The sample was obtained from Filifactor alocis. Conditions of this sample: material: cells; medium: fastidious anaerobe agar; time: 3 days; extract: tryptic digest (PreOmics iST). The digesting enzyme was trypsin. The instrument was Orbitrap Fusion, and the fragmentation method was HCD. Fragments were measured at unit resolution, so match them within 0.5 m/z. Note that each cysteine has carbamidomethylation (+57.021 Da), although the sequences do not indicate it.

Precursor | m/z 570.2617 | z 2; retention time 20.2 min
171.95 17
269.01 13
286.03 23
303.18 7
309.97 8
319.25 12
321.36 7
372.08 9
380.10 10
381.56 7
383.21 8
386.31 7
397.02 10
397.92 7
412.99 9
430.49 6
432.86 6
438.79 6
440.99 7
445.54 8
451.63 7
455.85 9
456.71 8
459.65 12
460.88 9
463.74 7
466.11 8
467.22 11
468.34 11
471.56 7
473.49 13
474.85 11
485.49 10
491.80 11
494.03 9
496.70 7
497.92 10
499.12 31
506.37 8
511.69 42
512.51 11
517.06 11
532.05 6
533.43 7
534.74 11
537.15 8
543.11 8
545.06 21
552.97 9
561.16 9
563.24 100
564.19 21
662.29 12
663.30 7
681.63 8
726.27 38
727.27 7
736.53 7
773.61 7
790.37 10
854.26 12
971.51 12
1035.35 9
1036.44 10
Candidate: NGNQYPM(ox)ATK
Est. probability: 99%
PTMs: oxidation on M7
Calculated mass: 1138.5077 Da
Precursor error: +1.0 ppm
Protein's organism: Filifactor alocis
Residues whose order the peaks leave open: N1-G2, A8-K10
Identified fragments: 563.24 y5, 726.27 y6, 286.03 b3, 564.19 y5 13C, 171.95 b2, 269.01 b3-NH3, 319.25 y3, 854.26 y7, 397.02 b4-NH3, 561.16 precursor-H2O 2+, 466.11 y4, 727.27 y6 13C